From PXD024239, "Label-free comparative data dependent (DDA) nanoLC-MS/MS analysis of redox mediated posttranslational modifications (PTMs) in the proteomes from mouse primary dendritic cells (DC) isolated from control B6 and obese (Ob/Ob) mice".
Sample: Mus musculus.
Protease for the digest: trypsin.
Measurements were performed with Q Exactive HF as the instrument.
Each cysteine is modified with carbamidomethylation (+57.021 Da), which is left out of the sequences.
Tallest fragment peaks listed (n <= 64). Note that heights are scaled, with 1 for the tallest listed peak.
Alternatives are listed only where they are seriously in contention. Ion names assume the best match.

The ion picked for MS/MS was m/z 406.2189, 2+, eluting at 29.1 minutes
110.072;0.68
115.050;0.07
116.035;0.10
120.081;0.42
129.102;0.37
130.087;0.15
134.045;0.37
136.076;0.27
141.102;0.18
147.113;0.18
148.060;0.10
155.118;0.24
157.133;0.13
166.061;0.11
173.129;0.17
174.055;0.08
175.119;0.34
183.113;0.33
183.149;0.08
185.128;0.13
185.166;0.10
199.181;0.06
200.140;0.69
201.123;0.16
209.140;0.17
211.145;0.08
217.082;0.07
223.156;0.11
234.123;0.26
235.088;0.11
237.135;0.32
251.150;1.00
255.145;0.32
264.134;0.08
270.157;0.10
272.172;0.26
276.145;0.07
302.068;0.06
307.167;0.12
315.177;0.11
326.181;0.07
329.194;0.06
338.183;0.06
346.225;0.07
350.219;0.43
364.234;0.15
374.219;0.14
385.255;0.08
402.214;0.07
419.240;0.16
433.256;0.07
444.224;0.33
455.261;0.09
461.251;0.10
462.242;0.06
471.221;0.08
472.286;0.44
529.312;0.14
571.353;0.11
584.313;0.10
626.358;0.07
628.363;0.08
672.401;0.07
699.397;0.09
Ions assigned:
y1: 134.045
y2: 235.088
y4: 471.221
y5: 584.313
y1-H2O: 116.035
y2-H2O: 217.082
b4-NH3: 461.251
a2: 200.140
H immonium: 110.072
Candidate: NLLHVTD
Conf.: 0.55